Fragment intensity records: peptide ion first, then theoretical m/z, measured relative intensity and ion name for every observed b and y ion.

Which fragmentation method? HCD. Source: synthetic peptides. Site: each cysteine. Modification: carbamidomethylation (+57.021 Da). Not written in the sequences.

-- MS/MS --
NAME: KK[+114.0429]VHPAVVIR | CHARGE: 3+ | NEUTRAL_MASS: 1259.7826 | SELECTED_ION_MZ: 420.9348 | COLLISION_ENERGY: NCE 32
No.;mass/charge;RelativeIntensity;ion
1;175.119;28;y1
2;288.203;9;y2
3;304.187;11;b4²⁺
4;327.719;65;y6²⁺
5;352.714;8;b5²⁺
6;371.240;7;b2
7;387.271;35;y3
8;388.232;9;b6²⁺
9;396.248;7;y7²⁺
10;437.767;5;b7²⁺
11;470.309;11;b3
12;486.340;91;y4
13;557.377;100;y5
14;566.851;5;y9²⁺
15;607.367;63;b4
16;654.430;68;y6
17;791.489;6;y7
18;890.557;2;y8

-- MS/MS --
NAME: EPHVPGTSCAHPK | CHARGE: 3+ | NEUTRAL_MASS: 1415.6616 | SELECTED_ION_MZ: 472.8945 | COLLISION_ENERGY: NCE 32
No.;mass/charge;RelativeIntensity;ion
1;147.113;12;y1
2;226.634;2;y4²⁺
3;227.103;3;b2
4;244.166;100;y2
5;306.650;15;y5²⁺
6;350.166;20;y6²⁺
7;364.162;12;b3
8;381.224;18;y3
9;400.690;4;y7²⁺
10;452.262;38;y4
11;463.230;14;b4
12;477.727;23;y9²⁺
13;527.261;2;y10²⁺
14;595.790;1;y11²⁺
15;612.292;59;y5
16;617.304;5;b6
17;635.785;1;b12²⁺
18;699.324;57;y6
19;718.352;3;b7
20;800.372;7;y7
21;857.393;9;y8
22;954.446;11;y9

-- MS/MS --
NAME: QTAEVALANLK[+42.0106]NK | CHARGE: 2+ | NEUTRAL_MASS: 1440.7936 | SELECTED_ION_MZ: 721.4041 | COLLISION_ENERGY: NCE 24
No.;mass/charge;RelativeIntensity;ion
1;147.113;4;y1
2;230.114;20;b2
3;261.156;14;y2
4;301.151;6;b3
5;430.193;19;b4
6;431.261;13;y3
7;506.811;3;y9²⁺
8;529.262;16;b5
9;544.345;8;y4
10;591.330;1;b11²⁺
11;600.299;10;b6
12;606.851;2;y11²⁺
13;658.388;32;y5
14;713.383;10;b7
15;729.425;66;y6
16;784.420;6;b8
17;842.509;58;y7
18;898.463;2;b9
19;913.547;100;y8
20;1011.547;3;b10
21;1012.615;37;y9
22;1141.658;20;y10
23;1181.652;3;b11
24;1212.695;29;y11
25;1295.695;2;b12
26;1313.742;3;y12